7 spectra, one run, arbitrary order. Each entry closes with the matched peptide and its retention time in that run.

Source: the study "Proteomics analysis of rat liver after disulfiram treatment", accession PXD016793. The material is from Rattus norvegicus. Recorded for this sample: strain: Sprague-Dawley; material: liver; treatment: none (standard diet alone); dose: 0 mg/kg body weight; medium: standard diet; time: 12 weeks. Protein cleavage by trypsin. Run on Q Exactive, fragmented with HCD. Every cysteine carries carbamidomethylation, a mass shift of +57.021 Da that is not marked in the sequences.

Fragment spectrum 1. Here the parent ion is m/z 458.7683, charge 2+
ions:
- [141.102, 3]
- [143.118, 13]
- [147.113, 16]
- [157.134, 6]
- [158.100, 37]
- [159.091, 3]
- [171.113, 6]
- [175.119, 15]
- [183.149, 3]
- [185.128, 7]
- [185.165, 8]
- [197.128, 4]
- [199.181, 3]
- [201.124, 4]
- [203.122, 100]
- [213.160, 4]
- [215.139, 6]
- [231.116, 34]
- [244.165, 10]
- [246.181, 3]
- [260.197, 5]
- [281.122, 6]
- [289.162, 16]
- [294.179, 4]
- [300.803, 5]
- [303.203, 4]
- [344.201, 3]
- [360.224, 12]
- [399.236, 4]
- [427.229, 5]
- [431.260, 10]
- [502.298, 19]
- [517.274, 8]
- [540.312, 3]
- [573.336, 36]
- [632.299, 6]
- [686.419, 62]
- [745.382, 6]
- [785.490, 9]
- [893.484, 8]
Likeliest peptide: MVLAAAGGVK 99%
Peak assignments: 147.113 is y_1, 246.181 is y_2, 303.203 is y_3, 360.224 is y_4, 431.260 is y_5, 502.298 is y_6, 573.336 is y_7, 686.419 is y_8, 785.490 is y_9, 231.116 is b_2, 344.201 is b_3, 203.122 is a_2, 157.134 is internal LA-CO, 185.128 is internal LA, 185.165 is internal VL-CO, 213.160 is internal VL
RT (min): 63.4

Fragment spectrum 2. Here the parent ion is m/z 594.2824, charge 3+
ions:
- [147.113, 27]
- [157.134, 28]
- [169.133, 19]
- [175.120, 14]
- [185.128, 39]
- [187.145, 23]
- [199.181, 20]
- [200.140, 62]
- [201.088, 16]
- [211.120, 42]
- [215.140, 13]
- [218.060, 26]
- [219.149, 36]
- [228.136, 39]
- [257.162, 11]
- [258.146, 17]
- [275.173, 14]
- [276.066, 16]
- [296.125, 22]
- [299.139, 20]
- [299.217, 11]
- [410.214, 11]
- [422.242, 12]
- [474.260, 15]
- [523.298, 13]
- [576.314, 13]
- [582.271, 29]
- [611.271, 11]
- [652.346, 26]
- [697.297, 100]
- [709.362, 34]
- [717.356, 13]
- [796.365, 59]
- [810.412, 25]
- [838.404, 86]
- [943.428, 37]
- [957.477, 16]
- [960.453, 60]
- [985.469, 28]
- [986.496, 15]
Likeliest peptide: ARPPTEGEFVDCFQK 99%
Peak assignments: 147.113 is y_1, 275.173 is y_2, 422.242 is y_3, 582.271 is y_4, 697.297 is y_5, 796.365 is y_6, 943.428 is y_7, 523.298 is b_5, 652.346 is b_6, 709.362 is b_7, 838.404 is b_8, 985.469 is b_9, 257.162 is y_2-H2O, 258.146 is y_2-NH3, 211.120 is b_2-NH3, 810.412 is a_8, 957.477 is a_9, 276.066 is internal DC, 611.271 is internal PPTEGE
RT (min): 78.6

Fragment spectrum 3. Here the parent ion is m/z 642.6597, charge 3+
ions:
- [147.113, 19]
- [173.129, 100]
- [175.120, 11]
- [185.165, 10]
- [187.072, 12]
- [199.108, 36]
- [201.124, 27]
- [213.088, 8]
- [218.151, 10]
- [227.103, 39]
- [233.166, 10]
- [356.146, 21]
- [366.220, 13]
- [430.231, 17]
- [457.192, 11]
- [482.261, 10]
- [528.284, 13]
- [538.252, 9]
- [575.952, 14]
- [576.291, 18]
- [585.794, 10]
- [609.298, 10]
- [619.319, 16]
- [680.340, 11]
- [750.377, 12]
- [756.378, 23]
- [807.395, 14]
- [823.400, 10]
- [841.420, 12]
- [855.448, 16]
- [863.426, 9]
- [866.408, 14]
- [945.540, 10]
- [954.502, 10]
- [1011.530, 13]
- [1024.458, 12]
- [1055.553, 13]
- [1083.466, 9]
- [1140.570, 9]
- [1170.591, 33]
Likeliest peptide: SLPEETVDSIVHHTSFK 99%
Peak assignments: 147.113 is y_1, 482.261 is y_4, 619.319 is y_5, 855.448 is y_7, 1055.553 is y_9, 528.284 is y_9++, 585.794 is y_10++, 750.377 is y_13++, 863.426 is y_15++, 575.952 is y_15+++, 201.124 is b_2, 756.378 is b_7, 1170.591 is b_11, 538.252 is b_5-H2O, 173.129 is a_2, 199.108 is internal PE-CO, 227.103 is internal PE, 356.146 is internal PEE, 457.192 is internal PEET, 576.291 is y_15+++ M+1
RT (min): 76.8

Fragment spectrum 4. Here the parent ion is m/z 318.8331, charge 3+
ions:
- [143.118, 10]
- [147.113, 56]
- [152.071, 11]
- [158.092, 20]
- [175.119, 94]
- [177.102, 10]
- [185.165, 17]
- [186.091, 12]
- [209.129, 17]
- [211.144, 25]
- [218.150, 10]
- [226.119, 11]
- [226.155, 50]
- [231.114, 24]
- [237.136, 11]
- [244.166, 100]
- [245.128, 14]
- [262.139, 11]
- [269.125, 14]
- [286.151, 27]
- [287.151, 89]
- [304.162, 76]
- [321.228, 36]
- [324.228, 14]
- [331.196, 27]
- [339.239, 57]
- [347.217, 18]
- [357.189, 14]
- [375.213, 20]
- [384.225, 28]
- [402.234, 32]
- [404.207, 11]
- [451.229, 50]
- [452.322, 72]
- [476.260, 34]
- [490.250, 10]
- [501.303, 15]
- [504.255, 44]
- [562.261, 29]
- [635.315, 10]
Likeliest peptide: FRAEFER 90%
Peak assignments: 175.119 is y_1, 304.162 is y_2, 451.229 is y_3, 226.119 is y_3++, 404.207 is y_6++, 375.213 is b_3, 504.255 is b_4, 158.092 is y_1-NH3, 286.151 is y_2-H2O, 562.261 is y_4-H2O, 287.151 is b_2-NH3, 347.217 is a_3, 476.260 is a_4, 357.189 is internal RAE
RT (min): 46.5

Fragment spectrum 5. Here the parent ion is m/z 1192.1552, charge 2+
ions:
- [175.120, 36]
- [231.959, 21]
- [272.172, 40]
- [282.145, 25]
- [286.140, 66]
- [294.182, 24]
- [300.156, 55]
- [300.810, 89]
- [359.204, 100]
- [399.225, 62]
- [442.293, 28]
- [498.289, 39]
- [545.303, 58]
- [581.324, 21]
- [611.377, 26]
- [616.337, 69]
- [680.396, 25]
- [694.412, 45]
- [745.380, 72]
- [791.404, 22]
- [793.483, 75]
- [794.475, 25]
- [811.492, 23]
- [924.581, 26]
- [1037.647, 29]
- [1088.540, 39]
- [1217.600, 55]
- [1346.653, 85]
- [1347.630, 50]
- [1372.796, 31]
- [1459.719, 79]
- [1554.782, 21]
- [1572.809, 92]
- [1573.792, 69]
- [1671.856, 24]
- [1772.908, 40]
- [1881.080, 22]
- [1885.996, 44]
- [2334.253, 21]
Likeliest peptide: DVALVLTVLLEEETLEASVSPR 99%
Peak assignments: 175.120 is y_1, 272.172 is y_2, 359.204 is y_3, 545.303 is y_5, 616.337 is y_6, 745.380 is y_7, 1088.540 is y_10, 1217.600 is y_11, 1346.653 is y_12, 1459.719 is y_13, 1572.809 is y_14, 1671.856 is y_15, 1772.908 is y_16, 1885.996 is y_17, 286.140 is b_3, 399.225 is b_4, 498.289 is b_5, 611.377 is b_6, 811.492 is b_8, 924.581 is b_9, 1037.647 is b_10, 1554.782 is y_14-H2O, 694.412 is b_7-H2O, 793.483 is b_8-H2O
RT (min): 137.1

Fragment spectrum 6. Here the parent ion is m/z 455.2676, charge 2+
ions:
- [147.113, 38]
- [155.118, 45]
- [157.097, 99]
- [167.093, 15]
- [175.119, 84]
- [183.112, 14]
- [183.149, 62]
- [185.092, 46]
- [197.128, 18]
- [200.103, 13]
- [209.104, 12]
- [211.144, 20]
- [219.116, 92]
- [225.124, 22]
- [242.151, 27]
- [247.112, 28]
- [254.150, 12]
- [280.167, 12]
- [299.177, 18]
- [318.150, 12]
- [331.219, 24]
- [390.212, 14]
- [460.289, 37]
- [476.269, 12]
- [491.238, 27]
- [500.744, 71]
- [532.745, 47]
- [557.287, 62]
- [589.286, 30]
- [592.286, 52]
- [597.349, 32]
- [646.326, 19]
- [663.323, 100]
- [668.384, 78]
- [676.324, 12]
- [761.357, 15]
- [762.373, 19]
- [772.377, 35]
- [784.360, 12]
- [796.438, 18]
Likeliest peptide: IQAHATLR 99%
Peak assignments: 175.119 is y_1, 460.289 is y_4, 597.349 is y_5, 299.177 is y_5++, 668.384 is y_6, 796.438 is y_7, 242.151 is b_2, 390.212 is y_7-NH3++, 225.124 is b_2-NH3
Another precursor seems to contribute: M[+15.9949]VATGVCR, 2+, precursor 455.22. Ions: 247.112 is b_2, 318.150 is b_3, 491.238 is y_4, 592.286 is y_5, 663.323 is y_6
RT (min): 30.8

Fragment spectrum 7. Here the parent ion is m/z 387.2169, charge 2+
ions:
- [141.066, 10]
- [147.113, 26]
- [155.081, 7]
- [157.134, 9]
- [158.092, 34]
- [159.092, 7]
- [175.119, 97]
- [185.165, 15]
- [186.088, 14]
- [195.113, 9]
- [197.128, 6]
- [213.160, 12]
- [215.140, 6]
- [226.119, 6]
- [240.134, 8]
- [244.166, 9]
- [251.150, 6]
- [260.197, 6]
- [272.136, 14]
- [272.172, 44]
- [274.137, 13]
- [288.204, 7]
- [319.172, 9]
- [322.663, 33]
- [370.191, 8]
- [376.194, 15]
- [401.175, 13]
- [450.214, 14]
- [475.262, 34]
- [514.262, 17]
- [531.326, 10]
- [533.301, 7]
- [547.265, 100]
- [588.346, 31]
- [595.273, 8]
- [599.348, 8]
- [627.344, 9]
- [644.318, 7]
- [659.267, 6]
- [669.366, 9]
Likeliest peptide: NALVNSR 95%
Peak assignments: 175.119 is y_1, 376.194 is y_3, 475.262 is y_4, 588.346 is y_5, 186.088 is b_2, 158.092 is a_2
RT (min): 28.9